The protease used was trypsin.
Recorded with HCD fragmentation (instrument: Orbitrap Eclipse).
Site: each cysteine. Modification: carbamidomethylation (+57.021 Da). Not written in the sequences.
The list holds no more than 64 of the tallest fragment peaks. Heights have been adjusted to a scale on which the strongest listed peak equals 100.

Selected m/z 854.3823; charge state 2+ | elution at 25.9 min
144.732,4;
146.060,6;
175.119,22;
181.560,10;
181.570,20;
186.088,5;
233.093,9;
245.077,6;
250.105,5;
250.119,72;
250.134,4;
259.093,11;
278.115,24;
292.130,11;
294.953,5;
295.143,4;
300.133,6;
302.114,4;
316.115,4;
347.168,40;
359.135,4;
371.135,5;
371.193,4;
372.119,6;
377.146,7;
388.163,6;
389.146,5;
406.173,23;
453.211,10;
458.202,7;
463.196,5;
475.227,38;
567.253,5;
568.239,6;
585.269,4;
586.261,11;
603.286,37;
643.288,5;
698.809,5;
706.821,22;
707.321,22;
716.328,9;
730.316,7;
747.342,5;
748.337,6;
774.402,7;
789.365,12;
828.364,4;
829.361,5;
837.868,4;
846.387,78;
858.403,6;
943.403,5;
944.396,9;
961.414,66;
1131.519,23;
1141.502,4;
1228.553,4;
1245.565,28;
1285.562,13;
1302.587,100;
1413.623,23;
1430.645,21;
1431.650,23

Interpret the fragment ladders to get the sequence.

Since the precursor at m/z 854.3823 has charge 2+, its neutral mass is 1706.750 Da.

y series | from C-terminus | start H2O + H+ (19.018):
y1 175.119: +156.101 = R
y3 347.168: +172.049 = tentatively D + G, order unknown
y4 475.227: +128.059 = Q
y5 603.286: +128.059 = Q
y6 789.365: +186.079 = W
y7 846.387: +57.022 = G
y8 961.414: +115.027 = D
y 1131.519: +170.105 = tentatively A + V, or G + L/I, order unknown
y 1245.565: +114.046 = N
y 1302.587: +57.022 = G
y 1430.645: +128.058 = Q
Going from the last y ion to the whole peptide (MH+): 277.11 = tentatively N + Y, order unknown

b series from the N-terminal end, starting value H+ (1.007):
b2 278.115: +277.108 = tentatively N + Y, order unknown
b3 406.173: +128.058 = Q
b4 463.196: +57.023 = G
b6 747.342: +284.146 = tentatively F + H, or Q + R, order unknown

Putting the steps together: [277.108]QGN[170.105]DGWQQ[172.049]R. This is not a full sequence.

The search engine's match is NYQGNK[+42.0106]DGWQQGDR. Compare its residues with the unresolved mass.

The gap of 277.108 is NY, calculated 277.106.
The gap of 170.105 is K[+42.0106], calculated 170.106.
The gap of 172.049 is GD, calculated 172.048.
The peptide's calculated mass is 1706.740 Da.

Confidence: 0.99
Fragment ions:
175.12	y1
186.09	QG internal
250.12	a2
278.12	b2
292.13	YQ internal
300.13	QGN internal
347.17	y3
359.14	DGW internal
388.16	b3-H2O
389.15	b3-NH3
406.17	b3
458.20	y4-NH3
463.20	b4
475.23	y4
586.26	y5-NH3
603.29	y5
643.29	y11-NH3++
706.82	y12-H2O++
707.32	y12-H2O++ M+1
730.32	b6-NH3
747.34	b6
789.37	y6
829.36	y7-NH3
846.39	y7
943.40	y8-H2O
944.40	y8-NH3
961.41	y8
1131.52	y9
1245.57	y10
1285.56	y11-NH3
1302.59	y11
1413.62	y12-NH3
1430.65	y12
1431.65	y12 M+1